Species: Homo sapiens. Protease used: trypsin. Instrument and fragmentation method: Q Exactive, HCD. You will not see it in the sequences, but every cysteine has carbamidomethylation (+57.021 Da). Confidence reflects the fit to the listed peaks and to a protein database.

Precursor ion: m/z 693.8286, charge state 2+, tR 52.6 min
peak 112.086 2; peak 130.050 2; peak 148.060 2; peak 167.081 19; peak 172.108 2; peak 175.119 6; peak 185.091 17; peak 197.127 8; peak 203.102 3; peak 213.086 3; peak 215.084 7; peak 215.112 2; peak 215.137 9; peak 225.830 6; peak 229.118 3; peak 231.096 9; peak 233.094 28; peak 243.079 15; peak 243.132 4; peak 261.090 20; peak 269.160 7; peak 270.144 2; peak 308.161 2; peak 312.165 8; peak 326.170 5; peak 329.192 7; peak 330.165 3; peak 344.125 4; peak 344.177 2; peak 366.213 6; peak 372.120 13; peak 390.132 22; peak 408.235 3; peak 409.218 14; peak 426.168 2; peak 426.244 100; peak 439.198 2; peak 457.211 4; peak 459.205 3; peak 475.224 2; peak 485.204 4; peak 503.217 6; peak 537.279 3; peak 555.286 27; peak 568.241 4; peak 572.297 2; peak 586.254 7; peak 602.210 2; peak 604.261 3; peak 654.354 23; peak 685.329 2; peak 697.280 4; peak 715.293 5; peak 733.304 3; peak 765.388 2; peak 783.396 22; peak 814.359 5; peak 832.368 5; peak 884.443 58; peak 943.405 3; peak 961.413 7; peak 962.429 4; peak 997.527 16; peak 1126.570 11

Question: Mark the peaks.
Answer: y1 +R (175.119), y3 +PG (329.192), y4 +P (426.244), y5 +E (555.286), y6 +V (654.354), y7 +E (783.396), y8 +T (884.443), y9 +I (997.527), y10 +E (1126.570), b2 +EM (261.090), b3 +E (390.132), b4 +I (503.217), b5 +T (604.261), b6 +E (733.304), b7 +V (832.368), b8 +E (961.413), y2-NH3 (215.112), y3-NH3 (312.165), y4-H2O (408.235), y4-NH3 (409.218), y5-H2O (537.279), y7-H2O (765.388), b2-H2O (243.079), b3-H2O (372.120), b4-H2O (485.204), b5-H2O (586.254), b6-H2O (715.293), b7-H2O (814.359), b8-H2O (943.405), a2 (233.094), int(IT-H2O) (197.127), int(TE-CO) (203.102), int(TE-H2O) (213.086), int(IT) (215.137), int(EV) (229.118), int(TE) (231.096), int(EI) (243.132), int(VEP-H2O) (308.161), int(VEP) (326.170), int(TEV) (330.165), int(EIT) (344.177), int(TEVE) (459.205), R-NH3 immonium (112.086)

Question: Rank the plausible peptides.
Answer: EMEITEVEPPGR
Match probability: 0.99